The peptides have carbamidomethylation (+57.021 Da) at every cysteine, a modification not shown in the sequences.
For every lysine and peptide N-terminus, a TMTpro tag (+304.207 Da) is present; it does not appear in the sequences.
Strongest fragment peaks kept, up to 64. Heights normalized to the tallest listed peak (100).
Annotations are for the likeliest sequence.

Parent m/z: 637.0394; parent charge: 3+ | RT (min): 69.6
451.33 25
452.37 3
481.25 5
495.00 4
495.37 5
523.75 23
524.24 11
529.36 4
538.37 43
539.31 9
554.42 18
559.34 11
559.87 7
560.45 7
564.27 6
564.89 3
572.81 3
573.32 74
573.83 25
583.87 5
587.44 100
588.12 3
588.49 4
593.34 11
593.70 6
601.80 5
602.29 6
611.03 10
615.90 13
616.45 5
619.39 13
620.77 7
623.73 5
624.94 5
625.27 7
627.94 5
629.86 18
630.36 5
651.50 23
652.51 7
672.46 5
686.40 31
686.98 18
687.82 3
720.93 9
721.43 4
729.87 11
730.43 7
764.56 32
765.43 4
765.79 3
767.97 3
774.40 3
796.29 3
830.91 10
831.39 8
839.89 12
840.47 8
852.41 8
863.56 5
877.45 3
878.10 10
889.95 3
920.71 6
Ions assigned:
451.33	y1 +K
538.37	y2 +S
651.50	y3 +L
764.56	y4 +L
863.56	y5 +V
920.71	y6 +G
529.36	y7^2+ +H
852.41	b5
523.75	b7^2+ +HG
573.32	b8^2+ +V
629.86	b9^2+ +L
729.87	b11^2+ +LS
720.93	b11-H2O^2+
452.37	y1 13C
652.51	y3 13C
765.43	y4 13C
What it could be:
* SFTPDHGVLLSK: 0.99
PTMs: only the fixed ones
Formula: C75[13C]14H143N17[15N]4O24
Calculated mass: 1908.0966 Da
Explained intensity: 39%
Backbone bonds with an ion: 7 of 11
Protein match: Peptidase M6-like domain-containing protein (KY5_8028c, A0A291QND1)
Position in protein: 465-476
Protein's organism: Streptomyces formicae
Measured neutral mass: 1908.096 Da
Cleavage: one end was not made by the enzyme

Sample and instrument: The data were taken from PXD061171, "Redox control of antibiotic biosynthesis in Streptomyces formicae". Species: Streptomyces formicae. Conditions of this sample: material: whole-cell biomass; medium: SFM agar; time: 5 days growth. The proteins were cleaved with trypsin. Spectra were acquired by CID fragmentation; the instrument was Orbitrap Eclipse. Fragment masses are of low resolution, good to about 0.5 m/z.